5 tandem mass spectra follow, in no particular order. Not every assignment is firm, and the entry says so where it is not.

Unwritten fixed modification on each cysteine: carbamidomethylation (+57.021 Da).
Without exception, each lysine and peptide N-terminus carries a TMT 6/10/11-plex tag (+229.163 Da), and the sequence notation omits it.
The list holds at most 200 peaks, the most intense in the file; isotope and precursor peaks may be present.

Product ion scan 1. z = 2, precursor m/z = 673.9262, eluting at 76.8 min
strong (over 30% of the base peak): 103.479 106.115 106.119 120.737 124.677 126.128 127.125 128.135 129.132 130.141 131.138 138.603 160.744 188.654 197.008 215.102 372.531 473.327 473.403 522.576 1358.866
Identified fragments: no ion series assigned
ID: no confident match

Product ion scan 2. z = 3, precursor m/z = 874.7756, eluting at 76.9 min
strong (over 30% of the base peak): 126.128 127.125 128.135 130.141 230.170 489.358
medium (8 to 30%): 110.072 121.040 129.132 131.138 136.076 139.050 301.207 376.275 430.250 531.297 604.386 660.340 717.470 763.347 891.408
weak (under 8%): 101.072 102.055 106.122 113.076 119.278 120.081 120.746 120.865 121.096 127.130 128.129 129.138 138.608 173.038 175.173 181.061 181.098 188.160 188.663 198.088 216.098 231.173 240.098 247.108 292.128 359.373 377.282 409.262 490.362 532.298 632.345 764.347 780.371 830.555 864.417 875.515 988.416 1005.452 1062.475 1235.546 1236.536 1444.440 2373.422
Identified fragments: 102.055 immonium E, 126.128 reporter ion, 127.125 reporter ion, 127.130 reporter ion, 128.129 reporter ion, 128.135 reporter ion, 129.132 reporter ion, 129.138 reporter ion, 130.141 reporter ion, 131.138 reporter ion, 136.076 immonium Y, 230.170 cleaved tag, 231.173 cleaved tag M+1, 301.207 b1, 376.275 y1, 377.282 y1 M+1, 430.250 b2, 531.297 b3, 532.298 b3 M+1
ID: AETWSLLSDSTM[Oxidation]DTRYSGK
Probability: 40%
Other contenders: none

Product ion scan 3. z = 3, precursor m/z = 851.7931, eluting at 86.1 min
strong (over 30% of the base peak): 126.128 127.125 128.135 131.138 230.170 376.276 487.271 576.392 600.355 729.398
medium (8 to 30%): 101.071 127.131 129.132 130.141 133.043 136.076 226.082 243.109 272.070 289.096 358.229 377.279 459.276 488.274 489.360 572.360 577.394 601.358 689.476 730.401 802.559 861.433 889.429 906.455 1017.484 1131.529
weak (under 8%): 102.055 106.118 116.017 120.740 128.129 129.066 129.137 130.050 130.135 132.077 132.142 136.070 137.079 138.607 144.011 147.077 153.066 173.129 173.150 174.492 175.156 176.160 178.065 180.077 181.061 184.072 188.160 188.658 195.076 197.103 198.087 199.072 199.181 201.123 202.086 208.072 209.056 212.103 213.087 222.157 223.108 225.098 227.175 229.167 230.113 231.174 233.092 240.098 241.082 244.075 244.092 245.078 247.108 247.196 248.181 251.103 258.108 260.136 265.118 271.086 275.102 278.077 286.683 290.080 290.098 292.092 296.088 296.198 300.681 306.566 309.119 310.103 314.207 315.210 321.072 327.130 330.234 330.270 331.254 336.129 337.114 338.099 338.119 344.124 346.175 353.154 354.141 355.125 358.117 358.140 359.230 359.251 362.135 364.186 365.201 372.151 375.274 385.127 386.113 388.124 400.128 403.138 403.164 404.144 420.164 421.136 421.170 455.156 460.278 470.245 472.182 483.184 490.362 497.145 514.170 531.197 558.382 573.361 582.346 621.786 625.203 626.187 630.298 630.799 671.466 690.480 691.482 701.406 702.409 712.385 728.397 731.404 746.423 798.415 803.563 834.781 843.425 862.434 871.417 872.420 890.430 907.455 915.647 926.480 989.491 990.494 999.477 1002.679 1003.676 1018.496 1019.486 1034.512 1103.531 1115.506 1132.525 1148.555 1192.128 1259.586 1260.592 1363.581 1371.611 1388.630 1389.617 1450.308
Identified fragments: 101.071 immonium Q, 102.055 immonium E, 126.128 reporter ion, 127.125 reporter ion, 127.131 reporter ion, 128.129 reporter ion, 128.135 reporter ion, 129.132 reporter ion, 129.137 reporter ion, 130.135 reporter ion, 130.141 reporter ion, 131.138 reporter ion, 132.142 reporter ion M+1, 133.043 immonium C(cam), 136.076 immonium Y, 137.079 immonium Y M+1, 173.129 internal SL-CO, 199.181 internal LL-CO, 201.123 internal SL, 223.108 internal YS-CO, 227.175 internal LL, 230.113 internal QE-CO, 230.170 cleaved tag, 231.174 cleaved tag M+1, 233.092 internal YS-H2O, 240.098 internal QE-H2O, 243.109 internal QN, 251.103 internal YS, 258.108 internal QE, 272.070 internal EC-H2O, 289.096 internal CQ, 290.080 internal EC, 290.098 internal CQ M+1, 296.198 internal SLL-H2O, 314.207 internal SLL, 315.210 internal SLL M+1, 330.234 a1, 346.175 internal YSL-H2O, 354.141 internal NQE-H2O, 358.229 b1, 359.230 b1 M+1, 359.251 y1-NH3, 364.186 internal YSL, 372.151 internal NQE, 376.276 y1, 377.279 y1 M+1, 403.138 internal CQN, 403.164 internal IEC, 404.144 internal CQN M+1, 421.170 internal QEY, 459.276 a2, 460.278 a2 M+1, 470.245 b2-NH3, 487.271 b2, 488.274 b2 M+1, 489.360 y2, 490.362 y2 M+1, 531.197 internal CQNQ, 558.382 y3-H2O, 572.360 a3, 573.361 a3 M+1, 576.392 y3, 577.394 y3 M+1, 582.346 b3-H2O, 600.355 b3, 601.358 b3 M+1, 671.466 y4-H2O, 689.476 y4, 690.480 y4 M+1, 691.482 y4 M+2, 701.406 a4, 702.409 a4 M+1, 729.398 b4, 730.401 b4 M+1, 731.404 b4 M+2, 802.559 y5, 803.563 y5 M+1, 861.433 a5, 862.434 a5 M+1, 871.417 b5-H2O, 872.420 b5-H2O M+1, 889.429 b5, 890.430 b5 M+1, 915.647 y6, 989.491 a6, 990.494 a6 M+1, 999.477 b6-H2O, 1002.679 y7, 1017.484 b6, 1018.496 b6 M+1, 1103.531 a7, 1131.529 b7, 1132.525 b7 M+1, 1259.586 b8, 1260.592 b8 M+1, 1371.611 b9-NH3, 1388.630 b9
ID: QEIECQNQEYSLLLSIK
Probability: 99%
Other contenders: none
Calculated monoisotopic mass: 2552.3562 Da
Backbone bonds with an ion: 16 of 16
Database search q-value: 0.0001

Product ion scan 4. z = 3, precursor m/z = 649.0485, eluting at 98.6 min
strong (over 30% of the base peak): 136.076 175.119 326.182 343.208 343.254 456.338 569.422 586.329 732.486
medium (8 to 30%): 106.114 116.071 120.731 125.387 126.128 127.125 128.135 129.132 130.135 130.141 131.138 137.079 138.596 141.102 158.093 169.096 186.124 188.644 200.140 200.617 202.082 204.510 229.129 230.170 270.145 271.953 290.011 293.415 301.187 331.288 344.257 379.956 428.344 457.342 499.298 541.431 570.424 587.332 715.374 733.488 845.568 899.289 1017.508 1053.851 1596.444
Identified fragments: 126.128 reporter ion, 127.125 reporter ion, 128.135 reporter ion, 129.132 reporter ion, 130.135 reporter ion, 130.141 reporter ion, 131.138 reporter ion, 136.076 immonium Y, 137.079 immonium Y M+1, 141.102 internal PA-CO, 158.093 y1-NH3, 169.096 internal PA, 175.119 y1, 202.082 internal SN, 229.129 y2-NH3, 230.170 cleaved tag, 326.182 y3-NH3, 343.208 y3, 343.254 b1, 344.257 b1 M+1, 428.344 a2, 456.338 b2, 457.342 b2 M+1, 499.298 y5, 541.431 a3, 569.422 b3, 570.424 b3 M+1, 586.329 y6, 587.332 y6 M+1, 715.374 y7, 732.486 b4, 733.488 b4 M+1, 845.568 b5
ID: LLIYLASNLESGVPAR
Probability: 99%
Other contenders: none
Calculated monoisotopic mass: 1944.1247 Da
Backbone bonds with an ion: 10 of 15
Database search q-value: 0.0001

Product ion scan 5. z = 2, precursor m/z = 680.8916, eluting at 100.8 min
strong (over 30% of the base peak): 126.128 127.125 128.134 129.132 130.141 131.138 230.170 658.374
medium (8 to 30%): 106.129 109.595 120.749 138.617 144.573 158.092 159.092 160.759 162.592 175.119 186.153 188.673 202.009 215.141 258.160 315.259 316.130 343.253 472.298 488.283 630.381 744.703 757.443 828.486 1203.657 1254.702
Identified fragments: no ion series assigned
ID: no reliable match

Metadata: Sample: Homo sapiens. Conditions of this sample: strain: HEK293; material: cell lysate; treatment: anti-myc co-immunoprecipitation (PMP22 bait); extract: anti-myc immunoprecipitate; method: TMT 6-plex, MudPIT LC-MS/MS. Peptides were produced with trypsin as the protease. These are HCD spectra.